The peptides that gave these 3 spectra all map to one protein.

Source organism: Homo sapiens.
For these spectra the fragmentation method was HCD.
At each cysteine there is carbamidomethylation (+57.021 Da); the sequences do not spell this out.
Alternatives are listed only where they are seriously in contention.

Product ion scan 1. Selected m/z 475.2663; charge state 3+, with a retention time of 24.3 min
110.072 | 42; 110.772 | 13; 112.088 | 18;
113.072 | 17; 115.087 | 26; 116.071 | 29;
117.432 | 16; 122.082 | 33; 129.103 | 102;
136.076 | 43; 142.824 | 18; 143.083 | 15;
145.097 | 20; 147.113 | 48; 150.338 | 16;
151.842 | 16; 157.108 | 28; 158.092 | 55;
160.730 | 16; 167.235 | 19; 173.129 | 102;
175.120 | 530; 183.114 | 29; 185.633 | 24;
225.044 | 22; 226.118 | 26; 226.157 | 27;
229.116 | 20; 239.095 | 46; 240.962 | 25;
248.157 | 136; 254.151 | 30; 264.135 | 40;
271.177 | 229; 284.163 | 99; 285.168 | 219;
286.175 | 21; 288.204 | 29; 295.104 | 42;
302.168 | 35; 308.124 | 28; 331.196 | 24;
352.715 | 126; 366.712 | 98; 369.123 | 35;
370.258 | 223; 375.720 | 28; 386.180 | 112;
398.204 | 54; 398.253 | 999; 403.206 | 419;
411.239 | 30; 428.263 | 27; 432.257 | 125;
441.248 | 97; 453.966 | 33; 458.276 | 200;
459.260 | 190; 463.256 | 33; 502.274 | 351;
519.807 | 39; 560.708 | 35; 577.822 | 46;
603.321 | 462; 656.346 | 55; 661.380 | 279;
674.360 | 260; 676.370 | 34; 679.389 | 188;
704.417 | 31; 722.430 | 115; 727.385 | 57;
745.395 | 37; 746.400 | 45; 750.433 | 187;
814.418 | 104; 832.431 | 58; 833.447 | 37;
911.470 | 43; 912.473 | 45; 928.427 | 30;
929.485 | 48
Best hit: RQLPPSAATVNNR
Reliability: very high, 99%
Marked peaks: {"398.253": "b3", "175.120": "y1", "603.321": "y5", "403.206": "y3", "502.274": "y4", "661.380": "b6-H2O", "674.360": "y6", "370.258": "a3", "285.168": "b2", "679.389": "b6", "750.433": "b7", "248.157": "b4 2+", "722.430": "a7", "386.180": "y3-NH3", "814.418": "y8-H2O", "366.712": "b7-H2O 2+", "832.431": "y8", "727.385": "y7-H2O", "158.092": "y1-NH3", "656.346": "y6-H2O", "929.485": "y9", "912.473": "y9-H2O M+1", "911.470": "y9-H2O", "745.395": "y7", "302.168": "y5 2+", "411.239": "b8 2+", "157.108": "y1-H2O", "375.720": "b7 2+", "115.087": "int(AA-CO)", "331.196": "b6-H2O 2+", "112.088": "R-NH3 immonium", "143.083": "int(AA)"}

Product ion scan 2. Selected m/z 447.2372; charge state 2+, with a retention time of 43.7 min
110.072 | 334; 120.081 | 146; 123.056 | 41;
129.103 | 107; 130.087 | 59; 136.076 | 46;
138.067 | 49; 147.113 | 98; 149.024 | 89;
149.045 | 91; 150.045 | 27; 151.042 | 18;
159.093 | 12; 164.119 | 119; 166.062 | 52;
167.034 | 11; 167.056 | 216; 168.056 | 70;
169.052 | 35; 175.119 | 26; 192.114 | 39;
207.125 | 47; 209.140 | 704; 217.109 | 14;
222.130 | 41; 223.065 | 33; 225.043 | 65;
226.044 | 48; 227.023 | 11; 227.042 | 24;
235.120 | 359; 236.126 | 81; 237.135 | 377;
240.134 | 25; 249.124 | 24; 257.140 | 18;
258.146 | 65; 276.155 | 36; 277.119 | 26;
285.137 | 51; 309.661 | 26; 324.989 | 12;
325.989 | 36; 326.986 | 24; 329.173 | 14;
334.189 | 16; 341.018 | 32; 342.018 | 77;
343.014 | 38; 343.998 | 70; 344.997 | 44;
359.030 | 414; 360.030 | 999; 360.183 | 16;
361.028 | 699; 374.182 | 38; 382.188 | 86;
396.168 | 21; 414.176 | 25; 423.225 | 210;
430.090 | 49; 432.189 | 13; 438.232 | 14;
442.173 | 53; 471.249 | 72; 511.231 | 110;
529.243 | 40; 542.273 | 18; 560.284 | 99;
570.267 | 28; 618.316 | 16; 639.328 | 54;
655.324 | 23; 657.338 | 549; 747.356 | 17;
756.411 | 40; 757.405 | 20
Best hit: HVPHFEK
Reliability: very high, 99%
Marked peaks: {"209.140": "a2", "657.338": "y5", "237.135": "b2", "110.072": "H immonium", "423.225": "y3", "120.081": "F immonium", "511.231": "int(PHFE)", "129.103": "y1-H2O", "560.284": "y4", "147.113": "y1", "382.188": "int(PHF)", "236.126": "b4 2+", "471.249": "b4", "258.146": "y2-H2O", "130.087": "y1-NH3", "639.328": "y5-H2O", "756.411": "y6", "374.182": "b6 2+", "276.155": "y2", "309.661": "b5 2+", "414.176": "int(HFE)", "396.168": "int(HFE-H2O)", "542.273": "y4-H2O", "747.356": "b6", "334.189": "b3", "618.316": "b5", "438.232": "precursor-H2O 2+", "329.173": "y5 2+"}

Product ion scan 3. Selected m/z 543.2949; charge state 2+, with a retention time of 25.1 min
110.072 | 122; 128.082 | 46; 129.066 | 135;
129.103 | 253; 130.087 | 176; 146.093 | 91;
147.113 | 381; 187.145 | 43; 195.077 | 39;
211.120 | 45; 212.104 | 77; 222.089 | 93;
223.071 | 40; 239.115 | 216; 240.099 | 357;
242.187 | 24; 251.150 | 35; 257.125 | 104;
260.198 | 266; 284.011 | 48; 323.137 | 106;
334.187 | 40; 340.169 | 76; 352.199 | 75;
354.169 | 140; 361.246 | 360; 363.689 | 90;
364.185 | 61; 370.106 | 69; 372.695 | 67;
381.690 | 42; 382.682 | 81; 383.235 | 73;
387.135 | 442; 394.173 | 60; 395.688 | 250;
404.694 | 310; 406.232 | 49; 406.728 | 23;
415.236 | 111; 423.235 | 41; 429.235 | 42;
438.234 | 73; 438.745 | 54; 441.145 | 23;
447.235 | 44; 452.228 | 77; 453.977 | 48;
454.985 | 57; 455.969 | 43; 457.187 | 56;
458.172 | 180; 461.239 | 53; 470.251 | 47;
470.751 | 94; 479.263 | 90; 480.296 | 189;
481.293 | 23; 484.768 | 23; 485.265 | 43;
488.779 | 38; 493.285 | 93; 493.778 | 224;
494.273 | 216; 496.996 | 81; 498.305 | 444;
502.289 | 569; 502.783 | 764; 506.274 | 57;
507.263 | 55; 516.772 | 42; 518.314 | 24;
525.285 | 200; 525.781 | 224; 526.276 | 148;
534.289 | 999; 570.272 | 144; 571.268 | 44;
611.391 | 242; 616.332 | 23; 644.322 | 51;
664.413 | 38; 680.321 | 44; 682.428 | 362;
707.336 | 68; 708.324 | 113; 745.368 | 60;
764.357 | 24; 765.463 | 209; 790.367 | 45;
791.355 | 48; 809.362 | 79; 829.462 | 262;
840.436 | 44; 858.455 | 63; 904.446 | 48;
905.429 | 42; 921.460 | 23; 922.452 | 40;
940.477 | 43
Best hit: QQM(ox)ALHTLK
Reliability: very high, 99%
Marked peaks: {"534.289": "precursor-H2O 2+", "498.305": "y4", "387.135": "b3-NH3", "147.113": "y1", "682.428": "y6", "361.246": "y3", "240.099": "b2-NH3", "404.694": "b7-H2O 2+", "260.198": "y2", "829.462": "y7", "129.103": "y1-H2O", "611.391": "y5", "239.115": "b2-H2O", "765.463": "y7-CH4SO", "480.296": "y4-H2O", "458.172": "b4-NH3", "130.087": "y1-NH3", "570.272": "b5-H2O", "354.169": "b6-H2O 2+", "110.072": "H immonium", "415.236": "y7 2+", "257.125": "b2", "470.751": "y8-NH3 2+", "479.263": "y8 2+", "809.362": "b7-NH3", "352.199": "int(LHT)", "383.235": "y7-CH4SO 2+", "707.336": "b6-H2O", "457.187": "b4-H2O", "461.239": "b8-H2O 2+", "406.232": "y7-H2O 2+", "423.235": "int(ALHT)", "922.452": "b8-NH3", "334.187": "int(LHT-H2O)", "664.413": "y6-H2O", "251.150": "int(LH)", "242.187": "y2-H2O", "921.460": "b8-H2O"}

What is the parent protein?
Spermatogenesis-associated protein 20 (SPATA20, Q8TB22).

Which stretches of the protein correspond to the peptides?
RQLPPSAATVNNR (234-246), QQMALHTLK (294-302), HVPHFEK (327-333).

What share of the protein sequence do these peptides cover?
29 of its 786 residues (4%).